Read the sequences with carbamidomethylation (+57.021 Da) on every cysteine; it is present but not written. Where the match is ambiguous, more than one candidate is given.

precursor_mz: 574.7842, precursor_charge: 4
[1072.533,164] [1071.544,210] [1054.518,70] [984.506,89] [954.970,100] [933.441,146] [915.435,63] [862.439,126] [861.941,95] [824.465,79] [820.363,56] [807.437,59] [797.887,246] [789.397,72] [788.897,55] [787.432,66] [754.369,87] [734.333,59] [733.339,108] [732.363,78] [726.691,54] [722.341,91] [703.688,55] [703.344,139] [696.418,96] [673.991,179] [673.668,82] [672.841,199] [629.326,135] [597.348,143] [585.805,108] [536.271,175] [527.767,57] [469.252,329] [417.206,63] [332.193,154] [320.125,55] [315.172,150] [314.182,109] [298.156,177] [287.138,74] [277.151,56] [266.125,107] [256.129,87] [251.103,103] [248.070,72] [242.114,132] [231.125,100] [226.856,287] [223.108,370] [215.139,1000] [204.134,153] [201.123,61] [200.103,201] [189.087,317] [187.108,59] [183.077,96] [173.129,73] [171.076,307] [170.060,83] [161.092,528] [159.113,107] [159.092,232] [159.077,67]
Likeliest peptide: TSAQWKSYSSVSCQVKHQGK, probability 0.99
Modified residues: only the fixed ones
Molecular formula: C98H154N30O32S
Monoisotopic mass: 2295.1066 Da
Precursor mass error: +0.5 ppm
Matched intensity: 62%
Bonds covered: 17 of 19
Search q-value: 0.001
Residues whose order the peaks leave open: A3-Q4, G19-K20
Ion assignments:
[1072.533,164](?) [1071.544,210](y9) [1054.518,70](y18(2+)) [984.506,89](y8) [954.970,100](y16(2+)) [933.441,146](?) [915.435,63](?) [862.439,126](y15(2+) isotope) [861.941,95](y15(2+)) [824.465,79](y7) [820.363,56](?) [807.437,59](y7-NH3) [797.887,246](y14(2+)) [789.397,72](b7) [788.897,55](?) [787.432,66](?) [754.369,87](y13(2+)) [734.333,59](?) [733.339,108](?) [732.363,78](y19(3+)) [726.691,54](?) [722.341,91](?) [703.688,55](?) [703.344,139](y18(3+)) [696.418,96](y6) [673.991,179](?) [673.668,82](?) [672.841,199](y12(2+)) [629.326,135](y11(2+)) [597.348,143](y5) [585.805,108](y10(2+)) [536.271,175](y9(2+)) [527.767,57](y9-NH3(2+)) [469.252,329](y4) [417.206,63](?) [332.193,154](y3) [320.125,55](?) [315.172,150](y3-NH3) [314.182,109](y3-H2O) [298.156,177](?) [287.138,74](?) [277.151,56](?) [266.125,107](int. HQ) [256.129,87](?) [251.103,103](int. SY) [248.070,72](int. SC) [242.114,132](b3-H2O) [231.125,100](?) [226.856,287](?) [223.108,370](int. SY-CO) [215.139,1000](?) [204.134,153](y2) [201.123,61](?) [200.103,201](int. AQ) [189.087,317](b2) [187.108,59](y2-NH3) [183.077,96](?) [173.129,73](?) [171.076,307](b2-H2O) [170.060,83](?) [161.092,528](a2) [159.113,107](?) [159.092,232](imm(W)) [159.077,67](int. SA)

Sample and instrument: organism=Equus caballus. Cleaved with trypsin. The technique used to fragment the peptides was HCD.